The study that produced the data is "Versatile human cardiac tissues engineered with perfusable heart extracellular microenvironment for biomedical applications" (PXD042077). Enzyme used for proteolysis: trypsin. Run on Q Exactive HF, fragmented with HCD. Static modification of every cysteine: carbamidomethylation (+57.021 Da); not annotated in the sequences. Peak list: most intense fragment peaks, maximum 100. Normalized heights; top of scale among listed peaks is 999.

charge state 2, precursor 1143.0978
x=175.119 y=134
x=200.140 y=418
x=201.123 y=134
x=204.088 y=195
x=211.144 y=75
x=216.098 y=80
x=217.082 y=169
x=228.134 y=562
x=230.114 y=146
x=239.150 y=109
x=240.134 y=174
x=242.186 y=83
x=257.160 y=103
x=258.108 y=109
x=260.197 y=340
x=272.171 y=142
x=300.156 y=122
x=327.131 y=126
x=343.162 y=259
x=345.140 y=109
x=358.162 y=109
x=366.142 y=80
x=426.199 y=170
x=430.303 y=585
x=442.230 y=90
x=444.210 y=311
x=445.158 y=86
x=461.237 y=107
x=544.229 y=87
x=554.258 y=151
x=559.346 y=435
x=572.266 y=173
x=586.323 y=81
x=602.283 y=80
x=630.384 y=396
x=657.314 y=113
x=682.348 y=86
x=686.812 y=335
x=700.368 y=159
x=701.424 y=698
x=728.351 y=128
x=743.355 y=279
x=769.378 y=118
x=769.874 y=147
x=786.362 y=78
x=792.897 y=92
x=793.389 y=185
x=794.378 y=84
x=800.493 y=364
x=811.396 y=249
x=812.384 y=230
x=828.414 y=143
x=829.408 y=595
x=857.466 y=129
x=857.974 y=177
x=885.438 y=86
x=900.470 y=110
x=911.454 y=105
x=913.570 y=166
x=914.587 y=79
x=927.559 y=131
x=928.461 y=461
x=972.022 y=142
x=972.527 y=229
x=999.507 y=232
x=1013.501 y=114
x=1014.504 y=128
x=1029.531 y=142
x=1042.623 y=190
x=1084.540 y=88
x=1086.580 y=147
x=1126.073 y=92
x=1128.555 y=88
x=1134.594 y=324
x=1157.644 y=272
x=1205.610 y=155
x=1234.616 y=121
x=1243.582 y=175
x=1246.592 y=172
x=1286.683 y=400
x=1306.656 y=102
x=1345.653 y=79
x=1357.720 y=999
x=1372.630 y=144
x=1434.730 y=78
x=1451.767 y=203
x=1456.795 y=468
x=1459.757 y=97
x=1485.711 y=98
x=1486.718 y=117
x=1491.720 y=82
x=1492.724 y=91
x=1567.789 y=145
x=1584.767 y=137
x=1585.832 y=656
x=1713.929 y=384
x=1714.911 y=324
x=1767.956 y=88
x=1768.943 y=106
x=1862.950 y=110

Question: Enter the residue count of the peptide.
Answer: The peptide is 21 residues long.

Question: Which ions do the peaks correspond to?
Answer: 260.197 = y2 | 430.303 = y4 | 559.346 = y5 | 630.384 = y6 | 701.424 = y7 | 800.493 = y8 | 913.570 = y9 | 1042.623 = y10 | 1157.644 = y11 | 1286.683 = y12 | 1357.720 = y13 | 1456.795 = y14 | 1585.832 = y15 | 1713.929 = y16 | 857.466 = y16^2 | 972.022 = y18^2 | 1029.531 = y19^2 | 228.134 = b2 | 343.162 = b3 | 444.210 = b4 | 572.266 = b5 | 700.368 = b6 | 829.408 = b7 | 928.461 = b8 | 999.507 = b9 | 1128.555 = b10 | 1243.582 = b11 | 1372.630 = b12 | 686.812 = b12^2 | 1485.711 = b13 | 743.355 = b13^2 | 1584.767 = b14 | 792.897 = b14^2 | 828.414 = b15^2 | 1013.501 = b19^2 | 242.186 = y2-H2O | 426.199 = b4-H2O | 554.258 = b5-H2O | 682.348 = b6-H2O | 811.396 = b7-H2O | 812.384 = b7-NH3 | 911.454 = b8-NH3 | 200.140 = a2 | 1134.594 = p-NH3^2 | 217.082 = int. DT | 230.114 = int. TQ | 257.160 = int. QK | 258.108 = int. AEG | 300.156 = int. EVA | 327.131 = int. DTQ-H2O | 345.140 = int. DTQ | 358.162 = int. DEL | 445.158 = int. AEDE | 857.974 = y16^2 M+1 | 972.527 = y18^2 M+1 | 1486.718 = b13 M+1

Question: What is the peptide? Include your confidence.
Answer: NLDTQKEVAEDELVAAEGLLK (99%)

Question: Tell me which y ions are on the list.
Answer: y2, y4, y5, y6, y7, y8, y9, y10, y11, y12, y13, y14, y15, y16, y18 and y19.